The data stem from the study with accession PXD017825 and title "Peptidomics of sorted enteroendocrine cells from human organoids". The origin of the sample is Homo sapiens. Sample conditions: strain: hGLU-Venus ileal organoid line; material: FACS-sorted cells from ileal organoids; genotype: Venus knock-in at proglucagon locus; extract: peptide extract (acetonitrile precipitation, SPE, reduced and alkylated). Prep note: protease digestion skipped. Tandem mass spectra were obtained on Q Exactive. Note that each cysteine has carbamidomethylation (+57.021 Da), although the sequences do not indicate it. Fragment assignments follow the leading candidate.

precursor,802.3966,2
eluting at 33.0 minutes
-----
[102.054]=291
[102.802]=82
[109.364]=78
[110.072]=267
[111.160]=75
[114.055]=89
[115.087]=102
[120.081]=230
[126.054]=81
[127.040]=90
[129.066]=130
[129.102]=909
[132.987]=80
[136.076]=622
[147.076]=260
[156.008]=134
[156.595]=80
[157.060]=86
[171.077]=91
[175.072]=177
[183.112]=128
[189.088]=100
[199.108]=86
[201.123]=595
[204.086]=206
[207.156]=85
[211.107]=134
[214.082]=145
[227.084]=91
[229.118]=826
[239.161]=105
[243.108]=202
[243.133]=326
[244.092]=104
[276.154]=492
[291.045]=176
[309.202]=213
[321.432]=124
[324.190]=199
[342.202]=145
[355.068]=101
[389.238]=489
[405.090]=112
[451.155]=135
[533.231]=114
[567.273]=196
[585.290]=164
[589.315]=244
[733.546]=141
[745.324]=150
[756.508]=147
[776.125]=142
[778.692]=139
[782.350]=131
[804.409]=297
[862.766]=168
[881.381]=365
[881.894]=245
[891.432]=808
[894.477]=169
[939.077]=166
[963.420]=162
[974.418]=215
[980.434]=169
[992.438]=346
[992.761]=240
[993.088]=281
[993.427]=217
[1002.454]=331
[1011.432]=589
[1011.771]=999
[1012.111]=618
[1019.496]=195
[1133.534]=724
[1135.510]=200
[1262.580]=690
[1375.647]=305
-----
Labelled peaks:
276.154  y2 +KE
389.238  y3 +L
589.315  y5 +AE
804.409  y7 +SQ
891.432  y8 +S
1019.496  y9 +Q
1133.534  y10 +N
567.273  y10²⁺
1262.580  y11 +E
1375.647  y12 +L
229.118  b2 +EV
342.202  b3 +L
585.290  b5 +EN
1002.454  y9-NH3
211.107  b2-H2O
324.190  b3-H2O
102.054  a1
201.123  a2
Sequences that fit: {"EVLENQSSQAELKE": 0.99}
PTMs: none
Precursor error: +3.1 ppm
Share of listed intensity explained: 37%
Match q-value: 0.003
Organism: Homo sapiens
Observed mass: 1602.779 Da
Order not shown by the fragments: E1-V2, S8-Q9, A10-E11, K13-E14